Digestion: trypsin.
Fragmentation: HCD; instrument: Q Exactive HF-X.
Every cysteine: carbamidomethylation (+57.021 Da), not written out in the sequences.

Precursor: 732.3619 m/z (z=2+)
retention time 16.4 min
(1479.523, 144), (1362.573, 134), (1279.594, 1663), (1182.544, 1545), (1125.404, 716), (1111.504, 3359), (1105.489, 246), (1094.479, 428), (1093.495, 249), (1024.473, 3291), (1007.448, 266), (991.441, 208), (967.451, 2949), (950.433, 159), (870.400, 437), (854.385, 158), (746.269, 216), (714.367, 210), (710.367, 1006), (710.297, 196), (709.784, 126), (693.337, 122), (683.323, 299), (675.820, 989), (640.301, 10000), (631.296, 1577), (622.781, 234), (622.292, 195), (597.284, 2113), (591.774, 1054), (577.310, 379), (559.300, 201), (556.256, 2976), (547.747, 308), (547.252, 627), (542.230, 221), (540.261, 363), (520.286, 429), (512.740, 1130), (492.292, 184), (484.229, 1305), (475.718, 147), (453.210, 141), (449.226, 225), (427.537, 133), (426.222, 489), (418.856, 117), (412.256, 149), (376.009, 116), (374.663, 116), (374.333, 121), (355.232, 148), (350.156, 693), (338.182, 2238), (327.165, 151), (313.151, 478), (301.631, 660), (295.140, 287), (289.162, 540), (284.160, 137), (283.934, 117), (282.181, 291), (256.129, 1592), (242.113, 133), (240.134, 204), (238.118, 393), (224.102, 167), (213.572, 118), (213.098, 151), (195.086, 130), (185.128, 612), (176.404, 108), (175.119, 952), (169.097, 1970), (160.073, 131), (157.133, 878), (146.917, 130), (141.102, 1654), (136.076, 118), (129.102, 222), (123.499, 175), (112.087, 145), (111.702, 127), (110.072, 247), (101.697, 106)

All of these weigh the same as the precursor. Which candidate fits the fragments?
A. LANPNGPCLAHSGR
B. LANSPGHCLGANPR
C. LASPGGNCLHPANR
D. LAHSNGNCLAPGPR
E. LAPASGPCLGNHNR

E, which is LAPASGPCLGNHNR. The number of matched b and y ions is 6 for A, 6 for B, 7 for C, 7 for D and 20 for E.

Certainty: secure
Labelled peaks:
m/z 110.07: Imm-H
m/z 112.09: Imm-R-NH3
m/z 141.10: int. AP-CO
m/z 157.13: a2
m/z 169.10: int. AP
m/z 175.12: y1
m/z 185.13: b2
m/z 224.10: int. SGP-H2O
m/z 238.12: int. PAS-H2O
m/z 240.13: int. APA
m/z 242.11: int. SGP
m/z 256.13: int. PAS
m/z 282.18: b3
m/z 289.16: y2
m/z 313.15: int. PASG
m/z 327.17: int. APAS
m/z 426.22: y3
m/z 475.72: y8-NH3++
m/z 484.23: y8++
m/z 512.74: y9++
m/z 540.26: y4
m/z 547.25: y10-H2O++
m/z 547.75: y10-NH3++
m/z 556.26: y10++
m/z 591.77: y11++
m/z 597.28: y5
m/z 631.30: y12-H2O++
m/z 640.30: y12++
m/z 675.82: y13++
m/z 693.34: y6-NH3
m/z 710.37: y6
m/z 870.40: y7
m/z 950.43: y8-NH3
m/z 967.45: y8
m/z 1007.45: y9-NH3
m/z 1024.47: y9
m/z 1093.50: y10-H2O
m/z 1094.48: y10-NH3
m/z 1111.50: y10
m/z 1182.54: y11
m/z 1279.59: y12